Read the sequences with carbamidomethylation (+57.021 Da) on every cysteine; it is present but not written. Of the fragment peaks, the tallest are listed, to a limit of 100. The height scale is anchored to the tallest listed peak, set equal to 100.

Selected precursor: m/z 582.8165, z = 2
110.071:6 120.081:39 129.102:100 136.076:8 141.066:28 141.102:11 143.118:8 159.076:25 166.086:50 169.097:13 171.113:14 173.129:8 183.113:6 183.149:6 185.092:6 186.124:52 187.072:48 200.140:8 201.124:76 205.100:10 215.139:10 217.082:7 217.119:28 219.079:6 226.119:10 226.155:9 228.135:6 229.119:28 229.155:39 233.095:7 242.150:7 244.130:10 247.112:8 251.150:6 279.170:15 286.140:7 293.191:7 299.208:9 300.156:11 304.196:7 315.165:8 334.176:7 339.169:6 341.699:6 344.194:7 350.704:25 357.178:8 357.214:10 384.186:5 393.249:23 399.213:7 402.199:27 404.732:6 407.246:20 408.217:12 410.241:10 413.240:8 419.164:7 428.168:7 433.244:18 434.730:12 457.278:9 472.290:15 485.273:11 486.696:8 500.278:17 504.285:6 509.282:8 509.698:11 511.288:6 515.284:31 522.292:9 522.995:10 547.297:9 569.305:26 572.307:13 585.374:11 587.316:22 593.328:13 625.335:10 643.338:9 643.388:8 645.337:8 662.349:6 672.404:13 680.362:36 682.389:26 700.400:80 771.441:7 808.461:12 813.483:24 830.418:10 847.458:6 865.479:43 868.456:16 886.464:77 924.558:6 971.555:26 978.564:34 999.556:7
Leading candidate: ADLGKSAKDLF (confidence 0.99)
Modifications: none
Theoretical neutral mass: 1163.6186 Da
Precursor mass error: -0.2 ppm
Share of listed intensity explained: 40%
Bonds covered: 10 of 10
Source protein: Probable voltage-dependent anion-selective channel (vdac-1, Q21752)
Precursor neutral mass: 1163.618 Da
Order taken from the database: none
Peak labels: 120.081 [immonium F], 159.076 [a(2)], 166.086 [y(1)], 187.072 [b(2)], 279.170 [y(2)], 286.140 [int(DLG)], 299.208 [int(LGK)], 300.156 [b(3)], 315.165 [int(AKD)], 339.169 [b(4)-H2O], 344.194 [int(GKSA)], 357.178 [b(4)], 357.214 [int(KDL)], 402.199 [int(SAKD)], 404.732 [y(7) 2+], 433.244 [y(8) 2+], 434.730 [b(9)-H2O 2+], 457.278 [a(5)], 485.273 [b(5)], 500.278 [b(10) 2+], 504.285 [y(4)-H2O], 522.292 [y(4)], 547.297 [y(10) 2+], 572.307 [b(6)], 593.328 [y(5)], 625.335 [b(7)-H2O], 643.338 [b(7)], 662.349 [y(6)-H2O], 680.362 [y(6)], 771.441 [b(8)], 808.461 [y(7)], 865.479 [y(8)], 868.456 [b(9)-H2O], 886.464 [b(9)], 971.555 [a(10)], 978.564 [y(9)], 999.556 [b(10)]

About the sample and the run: This sample is of Caenorhabditis elegans origin. The sample: strain: syp-4::ha(ie29); gfp::cosa-1(meIs8); genotype: HA-tagged SYP-4, GFP-tagged COSA-1; material: meiotic nuclei from germline; time: young adult (48 hours after L1); medium: peptone-enriched nematode growth medium with E. coli OP50; treatment: bait: anti-HA antibody (SYP-4::HA); extract: anti-HA immunoprecipitation, in-gel digestion. The sample was digested using chymotrypsin.